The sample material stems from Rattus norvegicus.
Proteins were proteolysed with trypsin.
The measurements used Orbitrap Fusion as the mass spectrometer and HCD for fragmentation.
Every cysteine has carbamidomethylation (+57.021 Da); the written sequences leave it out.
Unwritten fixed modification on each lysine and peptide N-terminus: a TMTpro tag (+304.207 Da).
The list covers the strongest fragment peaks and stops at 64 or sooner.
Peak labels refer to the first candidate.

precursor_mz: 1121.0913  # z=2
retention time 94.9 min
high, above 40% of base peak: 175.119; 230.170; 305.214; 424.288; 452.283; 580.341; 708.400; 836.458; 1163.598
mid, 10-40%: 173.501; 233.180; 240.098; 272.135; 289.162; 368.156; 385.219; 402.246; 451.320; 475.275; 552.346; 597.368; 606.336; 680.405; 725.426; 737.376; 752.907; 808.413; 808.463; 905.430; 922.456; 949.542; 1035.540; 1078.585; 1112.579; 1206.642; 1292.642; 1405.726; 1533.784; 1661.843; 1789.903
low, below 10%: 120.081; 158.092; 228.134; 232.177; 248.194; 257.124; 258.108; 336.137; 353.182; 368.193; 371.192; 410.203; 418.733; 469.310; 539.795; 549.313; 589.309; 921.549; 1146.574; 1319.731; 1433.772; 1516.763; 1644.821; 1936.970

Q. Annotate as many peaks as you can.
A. 452.283: b1, 580.341: b2, 424.288: a1, 708.400: b3, 305.214: whole tag, 836.458: b4, 1163.598: y10, 175.119: y1, 922.456: y8, 606.336: y5, 1292.642: y11, 1405.726: y12, 1035.540: y9, 1112.579: prec-NH3 2+, 1078.585: b6, 737.376: y6, 949.542: b5, 808.413: y7, 272.135: y2-NH3, 552.346: a2, 1206.642: b7, 680.405: a3, 1661.843: y14, 402.246: y3, 289.162: y2, 1533.784: y13, 905.430: y8-NH3, 385.219: y3-NH3, 808.463: a4, 1789.903: y15, 240.098: int EQ-H2O, 1319.731: b8, 1146.574: y10-NH3, 257.124: int QQ, 120.081: imm F, 1516.763: y13-NH3, 158.092: y1-NH3, 549.313: y4, 258.108: int EQ, 353.182: int QLE-H2O, 589.309: y5-NH3, 1644.821: y14-NH3, 371.192: int QLE, 228.134: int LN, 1433.772: b9, 336.137: int MGF, 921.549: a5

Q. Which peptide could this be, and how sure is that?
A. FQQQLEQLNAMGFLNR
Confidence: secure, 99%

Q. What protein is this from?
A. Ubiquilin 2 (Ubqln2, D4AA63), residues 596 to 611.

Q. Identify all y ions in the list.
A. y1, y2, y3, y4, y5, y6, y7, y8, y9, y10, y11, y12, y13, y14 and y15.